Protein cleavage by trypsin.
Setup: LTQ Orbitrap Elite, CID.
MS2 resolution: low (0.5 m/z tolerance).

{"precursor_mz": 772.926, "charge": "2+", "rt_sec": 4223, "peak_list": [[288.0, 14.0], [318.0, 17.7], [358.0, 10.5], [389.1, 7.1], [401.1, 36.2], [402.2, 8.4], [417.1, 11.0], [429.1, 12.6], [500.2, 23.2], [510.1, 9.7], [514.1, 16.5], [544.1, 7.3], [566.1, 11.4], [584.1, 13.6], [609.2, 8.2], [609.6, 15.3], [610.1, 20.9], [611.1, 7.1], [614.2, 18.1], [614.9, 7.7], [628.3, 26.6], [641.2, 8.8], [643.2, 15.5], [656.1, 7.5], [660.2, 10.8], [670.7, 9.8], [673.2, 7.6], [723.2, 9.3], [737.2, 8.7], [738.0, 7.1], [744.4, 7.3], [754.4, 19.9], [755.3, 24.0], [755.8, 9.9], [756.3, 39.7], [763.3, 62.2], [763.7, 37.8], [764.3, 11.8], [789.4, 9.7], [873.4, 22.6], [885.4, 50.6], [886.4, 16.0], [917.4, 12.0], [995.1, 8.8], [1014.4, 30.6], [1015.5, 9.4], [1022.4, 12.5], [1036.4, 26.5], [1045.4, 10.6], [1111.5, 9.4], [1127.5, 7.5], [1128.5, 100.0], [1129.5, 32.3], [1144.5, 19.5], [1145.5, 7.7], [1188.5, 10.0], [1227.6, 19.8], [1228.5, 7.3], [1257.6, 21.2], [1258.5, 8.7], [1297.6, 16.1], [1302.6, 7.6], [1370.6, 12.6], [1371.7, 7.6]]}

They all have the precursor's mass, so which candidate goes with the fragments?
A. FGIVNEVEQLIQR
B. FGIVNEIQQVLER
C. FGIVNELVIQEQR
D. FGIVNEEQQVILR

The answer is D. A count of matched b and y ions gives 11 for A, 10 for B, 11 for C and 20 for D.

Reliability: very strong, 99%
Annotation:
| m/z | ion |
|---|---|
| 288.0 | y_2 |
| 401.1 | y_3 |
| 500.2 | y_4 |
| 628.3 | y_5 |
| 756.3 | y_6 |
| 885.4 | y_7 |
| 1014.4 | y_8 |
| 1128.5 | y_9 |
| 1227.6 | y_10 |
| 614.2 | y_10^2+ |
| 670.7 | y_11^2+ |
| 318.0 | b_3 |
| 417.1 | b_4 |
| 660.2 | b_6 |
| 789.4 | b_7 |
| 917.4 | b_8 |
| 1045.4 | b_9 |
| 1144.5 | b_10 |
| 1257.6 | b_11 |
| 1370.6 | b_12 |
| 514.1 | b_5-NH3 |
| 643.2 | b_6-NH3 |
| 1127.5 | b_10-NH3 |
| 389.1 | a_4 |
| 763.7 | precursor-H2O^2+ |
| 402.2 | y_3 isotope |
| 886.4 | y_7 isotope |
| 1015.5 | y_8 isotope |
| 1129.5 | y_9 isotope |
| 1145.5 | b_10 isotope |
| 1228.5 | y_10 isotope |
| 1258.5 | b_11 isotope |
| 1371.7 | b_12 isotope |